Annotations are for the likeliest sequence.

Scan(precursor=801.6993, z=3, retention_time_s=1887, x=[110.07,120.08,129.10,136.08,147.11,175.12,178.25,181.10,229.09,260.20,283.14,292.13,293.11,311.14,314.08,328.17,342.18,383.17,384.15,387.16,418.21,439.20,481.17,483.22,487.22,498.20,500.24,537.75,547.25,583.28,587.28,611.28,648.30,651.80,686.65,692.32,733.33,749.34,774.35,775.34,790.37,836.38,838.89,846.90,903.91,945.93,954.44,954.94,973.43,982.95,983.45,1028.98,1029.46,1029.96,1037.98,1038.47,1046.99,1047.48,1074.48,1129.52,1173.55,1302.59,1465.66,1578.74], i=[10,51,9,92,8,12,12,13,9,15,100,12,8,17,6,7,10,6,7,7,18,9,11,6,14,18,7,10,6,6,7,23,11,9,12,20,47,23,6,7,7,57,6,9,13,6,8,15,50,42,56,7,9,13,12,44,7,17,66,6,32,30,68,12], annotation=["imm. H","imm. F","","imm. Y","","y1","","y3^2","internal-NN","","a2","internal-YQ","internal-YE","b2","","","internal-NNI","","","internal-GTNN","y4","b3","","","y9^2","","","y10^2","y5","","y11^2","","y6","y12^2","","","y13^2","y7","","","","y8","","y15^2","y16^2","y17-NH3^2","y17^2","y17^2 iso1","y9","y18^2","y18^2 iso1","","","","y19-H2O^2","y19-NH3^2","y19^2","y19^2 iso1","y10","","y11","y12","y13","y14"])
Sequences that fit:
  FYQGTNNIYEVTHSTTEGGER [99%]
Modified residues: none
Precursor error: -0.6 ppm
Intensity explained: 82%
Backbone bonds with an ion: 18 of 20
Observed mass: 2402.076 Da
Order not shown by the fragments: F1-Y2, G19-E20

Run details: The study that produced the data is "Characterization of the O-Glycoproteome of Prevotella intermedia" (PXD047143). Biological source: Prevotella intermedia ATCC 25611 = DSM 20706. Sample details: strain: ATCC 25611. The proteins were cleaved with trypsin. The instrument was Orbitrap Fusion Lumos.